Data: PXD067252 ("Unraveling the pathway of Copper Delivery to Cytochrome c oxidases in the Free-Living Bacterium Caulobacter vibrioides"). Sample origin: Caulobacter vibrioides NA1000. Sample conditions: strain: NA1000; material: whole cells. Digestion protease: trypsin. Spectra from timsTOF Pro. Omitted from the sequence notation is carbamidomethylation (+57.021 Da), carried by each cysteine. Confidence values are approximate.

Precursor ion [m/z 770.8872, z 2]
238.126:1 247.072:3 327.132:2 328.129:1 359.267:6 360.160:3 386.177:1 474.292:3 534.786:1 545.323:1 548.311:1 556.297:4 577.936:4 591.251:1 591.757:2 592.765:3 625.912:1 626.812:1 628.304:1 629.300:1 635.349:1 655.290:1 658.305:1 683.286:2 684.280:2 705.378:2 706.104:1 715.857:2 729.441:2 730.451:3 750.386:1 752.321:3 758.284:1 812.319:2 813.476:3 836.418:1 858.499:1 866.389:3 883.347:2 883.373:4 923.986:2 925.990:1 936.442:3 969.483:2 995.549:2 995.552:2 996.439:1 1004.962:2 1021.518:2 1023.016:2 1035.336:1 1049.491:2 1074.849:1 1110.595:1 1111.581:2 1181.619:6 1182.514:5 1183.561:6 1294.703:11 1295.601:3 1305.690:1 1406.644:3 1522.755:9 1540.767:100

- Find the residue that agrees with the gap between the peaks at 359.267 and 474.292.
  The gap is 115.025, which matches aspartate (D), residue mass 115.027.

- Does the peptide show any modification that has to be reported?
  The answer is no.

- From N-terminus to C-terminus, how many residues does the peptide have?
  Residues: 14.

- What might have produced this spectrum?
  MDIADHEALADLVK (0.99)

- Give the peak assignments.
  b2 = 247.07 | y3 = 359.27 | b3 = 360.16 | y4 = 474.29 | y5 = 545.32 | b11^2 = 591.76 | a6 = 655.29 | b6 = 683.29 | y13^2 = 705.38 | y7 = 729.44 | b7 = 812.32 | y8 = 858.50 | b8 = 883.37 | y9 = 995.55 | b9 = 996.44 | b10-H2O = 1049.49 | y10 = 1110.60 | y11 = 1181.62 | b11 = 1182.51 | y12 = 1294.70 | b12 = 1295.60 | precursor = 1540.77

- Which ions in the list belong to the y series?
  y3, y4, y5, y7, y8, y9, y10, y11, y12 and y13.

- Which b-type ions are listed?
  b2, b3, b6, b7, b8, b9, b11 and b12.

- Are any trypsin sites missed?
  None.

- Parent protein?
  UDP-N-acetylglucosamine 4-epimerase (CCNA_02463, A0A0H3CC61), residues 63 to 76.